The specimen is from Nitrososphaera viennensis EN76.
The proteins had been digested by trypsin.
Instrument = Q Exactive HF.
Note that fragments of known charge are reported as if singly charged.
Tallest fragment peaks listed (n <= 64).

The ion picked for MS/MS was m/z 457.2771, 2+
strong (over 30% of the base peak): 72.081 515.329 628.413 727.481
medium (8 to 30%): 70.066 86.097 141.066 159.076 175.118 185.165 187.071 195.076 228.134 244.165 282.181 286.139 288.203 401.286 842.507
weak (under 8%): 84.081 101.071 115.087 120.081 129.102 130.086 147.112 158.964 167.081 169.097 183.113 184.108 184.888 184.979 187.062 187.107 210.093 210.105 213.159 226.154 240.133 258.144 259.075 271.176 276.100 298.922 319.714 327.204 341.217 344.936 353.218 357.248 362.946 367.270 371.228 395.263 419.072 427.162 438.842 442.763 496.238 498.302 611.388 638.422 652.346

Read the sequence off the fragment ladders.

The precursor appears at m/z 457.2771 with charge 2+; its neutral mass is 912.540 Da.

Reading from the C-terminal end, the y series starts at water plus a proton (19.018):
y1 175.118: +156.100 = R
y2 288.203: +113.085 = L/I
y3 401.286: +113.083 = L/I
y4 515.329: +114.043 = N
y5 628.413: +113.084 = L/I
y6 727.481: +99.068 = V
y7 842.507: +115.026 = D
Going from the last y ion to the whole peptide (MH+): 71.04 = A

b-ion ladder, read starting at the N-terminus, from a single proton (1.007):
b(n) 187.071: +186.064 = a gap, perhaps W, or A + D, or E + G
b(n) 286.139: +99.068 = V

The assignment is ADVINLLR, and calculation gives its mass as 912.539 Da. These steps cannot tell L from I.

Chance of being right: 0.99
Peak identities:
mz,ion
72.08,immonium V
86.10,immonium L/I
159.08,a2+
175.12,y1+
185.17,int VI-CO
187.07,b2+
213.16,int VI
228.13,int IN
258.14,a3+
271.18,y2-NH3+
286.14,b3+
288.20,y2+
327.20,int VIN
341.22,int INL
401.29,y3+
496.24,b5-NH3+
498.30,y4-NH3+
515.33,y4+
611.39,y5-NH3+
628.41,y5+
727.48,y6+
842.51,y7+